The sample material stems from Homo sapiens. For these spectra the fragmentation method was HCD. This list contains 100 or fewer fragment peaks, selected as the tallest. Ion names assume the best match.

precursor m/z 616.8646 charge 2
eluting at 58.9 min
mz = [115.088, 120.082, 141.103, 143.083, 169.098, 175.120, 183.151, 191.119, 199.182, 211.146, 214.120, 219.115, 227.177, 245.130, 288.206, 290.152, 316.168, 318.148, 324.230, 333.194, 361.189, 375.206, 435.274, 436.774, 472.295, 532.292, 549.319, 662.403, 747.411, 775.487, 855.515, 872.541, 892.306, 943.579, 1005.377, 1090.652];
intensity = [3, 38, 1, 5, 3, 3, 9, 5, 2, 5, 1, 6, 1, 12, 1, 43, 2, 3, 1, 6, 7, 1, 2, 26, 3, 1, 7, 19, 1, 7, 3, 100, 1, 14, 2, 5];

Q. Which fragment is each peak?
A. y_1+ +R at 175.120; y_2+ +L at 288.206; y_3+ +F at 435.274; y_4+ +N at 549.319; y_5+ +L at 662.403; y_6+ +I at 775.487; y_7+ +P at 872.541; y_7++ at 436.774; y_8+ +A at 943.579; y_8++ at 472.295; y_9+ +F at 1090.652; b_1+ +[+43.0058]-V at 143.083; b_2+ +F at 290.152; b_3+ +A at 361.189; y_4-NH3+ at 532.292; y_7-NH3+ at 855.515; a_1+ at 115.088; a_3+ at 333.194; internal AP-CO at 141.103; internal AP at 169.098; internal PI-CO at 183.151; internal FA-CO at 191.119; internal IL-CO at 199.182; internal PI at 211.146; internal FA at 219.115; internal IL at 227.177; internal FAP at 316.168; internal PIL at 324.230; internal LNF at 375.206; imm F at 120.082

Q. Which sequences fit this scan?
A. [+43.0058]-VFAPILNFLR (very strong)

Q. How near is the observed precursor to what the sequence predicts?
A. Theoretical m/z = 616.8611, thus error = +5.6 ppm.

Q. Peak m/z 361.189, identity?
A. The peak at m/z 361.189 is the ion b_3+, which here means the first 3 residues (VFA), charge 1+.

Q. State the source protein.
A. SH3KBP1-binding protein 1 (SHKBP1, Q8TBC3), residues 71 to 80.